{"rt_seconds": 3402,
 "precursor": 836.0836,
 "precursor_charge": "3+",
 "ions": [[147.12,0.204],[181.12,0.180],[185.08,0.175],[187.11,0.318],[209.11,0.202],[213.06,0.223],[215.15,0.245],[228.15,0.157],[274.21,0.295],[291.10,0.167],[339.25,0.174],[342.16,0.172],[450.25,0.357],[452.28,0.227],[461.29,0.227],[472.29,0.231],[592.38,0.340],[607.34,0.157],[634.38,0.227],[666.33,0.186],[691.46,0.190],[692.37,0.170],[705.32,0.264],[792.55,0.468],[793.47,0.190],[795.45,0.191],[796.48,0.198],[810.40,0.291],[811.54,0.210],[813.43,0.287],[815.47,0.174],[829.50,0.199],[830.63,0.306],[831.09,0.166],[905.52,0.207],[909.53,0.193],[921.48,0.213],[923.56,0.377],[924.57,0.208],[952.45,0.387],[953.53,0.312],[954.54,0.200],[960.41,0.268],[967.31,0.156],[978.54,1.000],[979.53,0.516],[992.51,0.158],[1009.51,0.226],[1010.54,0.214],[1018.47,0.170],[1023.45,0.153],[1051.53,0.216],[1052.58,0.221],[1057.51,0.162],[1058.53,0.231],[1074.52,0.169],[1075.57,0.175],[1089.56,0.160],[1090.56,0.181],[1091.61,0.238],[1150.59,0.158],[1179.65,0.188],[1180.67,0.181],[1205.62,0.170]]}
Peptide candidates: {"QNQVGIGFAINPDTELPEWSYK": 0.55, "none of these": 0.45}
Explained peaks:
mz,ion
147.12,y1
215.15,a2
452.28,b4-H2O
634.38,y10 2+
796.48,y13 2+
905.52,y15 2+ or y7-NH3
1051.53,y8

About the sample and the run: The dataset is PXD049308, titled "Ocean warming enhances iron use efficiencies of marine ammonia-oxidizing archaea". Biological source: Nitrosopumilus maritimus SCM1. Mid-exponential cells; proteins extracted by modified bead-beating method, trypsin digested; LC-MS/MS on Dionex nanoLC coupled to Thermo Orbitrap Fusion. Recorded for this sample: strain: SCM1; material: whole cells; medium: trace metal clean medium with 1 mM ammonia. Digest: trypsin. Mass spectrometer: Orbitrap Fusion. MS2 resolution: low (0.5 m/z tolerance).